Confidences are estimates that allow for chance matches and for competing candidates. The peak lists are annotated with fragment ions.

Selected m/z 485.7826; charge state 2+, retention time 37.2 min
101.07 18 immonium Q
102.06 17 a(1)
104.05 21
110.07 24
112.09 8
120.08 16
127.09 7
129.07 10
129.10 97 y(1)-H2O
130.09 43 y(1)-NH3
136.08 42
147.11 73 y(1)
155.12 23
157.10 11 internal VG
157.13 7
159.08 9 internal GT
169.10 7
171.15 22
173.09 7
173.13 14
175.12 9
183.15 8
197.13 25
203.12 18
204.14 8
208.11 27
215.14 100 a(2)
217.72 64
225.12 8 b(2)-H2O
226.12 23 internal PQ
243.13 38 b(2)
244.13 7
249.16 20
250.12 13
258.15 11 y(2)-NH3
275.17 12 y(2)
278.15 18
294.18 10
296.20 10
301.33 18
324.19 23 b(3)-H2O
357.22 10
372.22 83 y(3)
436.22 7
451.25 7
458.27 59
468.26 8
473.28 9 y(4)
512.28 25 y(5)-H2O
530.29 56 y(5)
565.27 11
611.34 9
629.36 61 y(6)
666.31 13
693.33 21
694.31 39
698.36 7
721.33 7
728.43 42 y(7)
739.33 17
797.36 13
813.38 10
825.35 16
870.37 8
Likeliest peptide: EIVVGTPQK
Estimated probability: 0.99
Precursor error: +1.2 ppm | Explained intensity: 51% | Backbone bonds with an ion: 7 of 8 | Protein match: Nuclear pore membrane glycoprotein 210 (Nup210, Q9QY81)

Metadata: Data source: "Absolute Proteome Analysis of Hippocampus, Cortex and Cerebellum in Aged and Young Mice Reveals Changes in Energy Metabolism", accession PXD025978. Sampled organism(s): Mus musculus. Conditions of this sample: strain: C57BL/10J; extract: SDS lysate, MED FASP LysC and trypsin digest. The proteins had been digested by trypsin. How were the spectra acquired? On Q Exactive HF, using HCD.